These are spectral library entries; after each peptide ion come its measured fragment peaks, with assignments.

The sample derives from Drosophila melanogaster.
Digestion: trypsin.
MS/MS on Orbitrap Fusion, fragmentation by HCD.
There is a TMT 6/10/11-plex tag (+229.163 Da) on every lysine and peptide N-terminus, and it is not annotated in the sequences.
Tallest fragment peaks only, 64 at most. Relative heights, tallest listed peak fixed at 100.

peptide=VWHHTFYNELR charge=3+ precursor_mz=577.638
120.081, 9% (imm(F))
136.076, 17% (imm(Y))
158.092, 12% (y1-NH3)
159.092, 8% (imm(W))
175.119, 48% (y1)
193.108, 9%
195.088, 7%
221.103, 7% (int HT-H2O)
221.128, 12% (int TF-CO)
222.102, 13%
230.170, 77% (intact tag)
239.114, 15% (int HT)
244.093, 11% (int NE)
248.181, 22%
249.123, 7% (int TF)
271.176, 11% (y2-NH3)
275.125, 7% (int HH)
278.113, 8% (int YN)
288.203, 59% (y2)
301.207, 7%
301.243, 38% (a1)
304.181, 7%
312.694, 24%
324.145, 10% (int WH)
329.238, 100% (b1)
346.265, 7%
376.275, 25%
381.224, 13%
395.221, 8% (b4++)
407.156, 9% (int YNE)
414.291, 10%
422.742, 7%
436.740, 11% (b5-H2O++)
445.745, 7% (b5++)
471.328, 8%
473.328, 9%
487.323, 19% (a2)
496.276, 11%
496.778, 13%
514.262, 9% (y4-NH3)
515.318, 99% (b2)
531.261, 10% (y8-H2O++)
531.288, 13% (y4)
531.763, 11% (y8-H2O++ 13C)
545.829, 8%
571.967, 10%
607.292, 12%
624.382, 52% (a3)
649.329, 9%
652.377, 90% (b3)
678.328, 8%
694.351, 31% (y5)
761.366, 8%
779.377, 8%
841.420, 49% (y6)
898.441, 9%
942.467, 59% (y7)
943.470, 65% (y7 13C)
952.452, 14%
953.455, 14%
1061.516, 8% (y8-H2O)
1062.518, 10% (y8-H2O 13C)
1079.527, 8% (y8)
1080.528, 12%
Reliability: 0.99

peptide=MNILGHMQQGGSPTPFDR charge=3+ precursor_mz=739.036
149.074, 2%
158.093, 2% (y1-NH3)
167.093, 13% (int GH-CO)
171.113, 3% (int LG)
175.119, 27% (y1)
193.109, 3%
195.088, 5% (int GH)
199.108, 2% (int PT)
217.134, 4% (int PF-CO)
230.170, 12% (intact tag)
240.098, 2%
245.129, 3% (int PF)
260.106, 4% (int MQ)
269.107, 4% (int HM)
273.119, 3% (y2-NH3)
290.146, 2% (y2)
326.128, 3% (int GHM)
333.216, 2% (a1)
360.156, 6% (int PFD)
361.211, 7% (b1)
376.276, 3%
377.182, 3%
416.250, 3%
420.188, 2% (y3-NH3)
434.258, 30%
447.259, 2% (a2)
448.255, 33% (b6++)
474.235, 4%
475.254, 27% (b2)
499.778, 3%
513.776, 7% (b7++)
517.241, 14% (y4-NH3)
522.289, 6%
534.268, 16% (y4)
560.344, 20% (a3)
577.805, 8% (b8++)
586.319, 2%
588.339, 39% (b3)
635.316, 2% (y5)
641.835, 2% (b9++)
673.428, 4% (a4)
701.423, 36% (b4)
706.881, 3%
714.359, 2% (y6-H2O)
715.340, 2% (y6-NH3)
718.450, 3%
732.369, 18% (y6)
757.442, 3%
758.444, 100% (b5)
819.402, 4% (y7)
867.509, 10% (a6)
876.423, 8% (y8)
889.418, 2%
895.504, 12% (b6)
933.445, 27% (y9)
1026.545, 3% (b7)
1043.493, 3% (y10-H2O)
1044.477, 8% (y10-NH3)
1061.504, 12% (y10)
1154.526, 2%
1171.552, 2% (y11-H2O)
1172.537, 7% (y11-NH3)
1189.562, 9% (y11)
1320.604, 6% (y12)
Reliability: 0.99